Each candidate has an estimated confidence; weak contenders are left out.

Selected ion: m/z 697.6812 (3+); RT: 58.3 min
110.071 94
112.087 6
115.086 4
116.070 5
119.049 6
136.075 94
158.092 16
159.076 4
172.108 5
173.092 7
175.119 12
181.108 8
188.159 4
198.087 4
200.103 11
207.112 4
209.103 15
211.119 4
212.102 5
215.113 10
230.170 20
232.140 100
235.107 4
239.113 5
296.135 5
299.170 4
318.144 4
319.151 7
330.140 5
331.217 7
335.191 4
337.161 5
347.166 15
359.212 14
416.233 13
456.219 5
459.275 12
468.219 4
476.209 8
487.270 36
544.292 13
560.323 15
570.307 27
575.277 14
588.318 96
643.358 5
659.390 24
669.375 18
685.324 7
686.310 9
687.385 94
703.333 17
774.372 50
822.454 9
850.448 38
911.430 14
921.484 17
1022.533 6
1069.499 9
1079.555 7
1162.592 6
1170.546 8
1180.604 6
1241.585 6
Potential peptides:
#1 [TMT6plex]-EGATVYATGTHAQVEDGR: 99%
Calculated mass: 2090.0232 Da
Precursor error: -0.7 ppm
Intensity explained: 94%
Cleavages seen: 17 of 17
Protein: Pyrroline-5-carboxylate reductase 1, mitochondrial (PYCR1, P32322)
Observed mass: 2090.022 Da
Peak labels:
110.071 94 Imm-H
112.087 6 Imm-R-NH3
115.086 4 unknown
116.070 5 unknown
119.049 6 unknown
136.075 94 Imm-Y
158.092 16 y1-NH3
159.076 4 internal TG
172.108 5 internal AQ-CO
173.092 7 internal AT
175.119 12 y1
181.108 8 internal HA-CO
188.159 4 unknown
198.087 4 unknown
200.103 11 internal AQ
207.112 4 internal YA-CO
209.103 15 internal HA
211.119 4 internal TH-CO
212.102 5 unknown
215.113 10 y2-NH3
230.170 20 whole tag
232.140 100 y2
235.107 4 internal YA
239.113 5 internal TH
296.135 5 internal GTH
299.170 4 internal AQV
318.144 4 unknown
319.151 7 unknown
330.140 5 y3-NH3
331.217 7 a1
335.191 4 unknown
337.161 5 internal HAQ
347.166 15 y3
359.212 14 b1
416.233 13 b2
456.219 5 y8++
459.275 12 a3
468.219 4 unknown
476.209 8 y4
487.270 36 b3
544.292 13 unknown
560.323 15 a4
570.307 27 b4-H2O
575.277 14 y5
588.318 96 b4
643.358 5 unknown
659.390 24 a5
669.375 18 b5-H2O
685.324 7 y6-H2O
686.310 9 y6-NH3
687.385 94 b5
703.333 17 y6
774.372 50 y7
822.454 9 a6
850.448 38 b6
911.430 14 y8
921.484 17 b7
1022.533 6 b8
1069.499 9 y10
1079.555 7 b9
1162.592 6 b10-H2O
1170.546 8 y11
1180.604 6 b10
1241.585 6 y12

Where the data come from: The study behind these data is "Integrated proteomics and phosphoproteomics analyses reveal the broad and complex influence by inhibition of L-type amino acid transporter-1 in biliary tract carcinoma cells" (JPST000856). Organism of origin: Homo sapiens. Conditions of this sample: strain: KKU-100; material: biliary tract cancer cells; extract: whole proteome. Cleaved with trypsin. The data come from Q Exactive.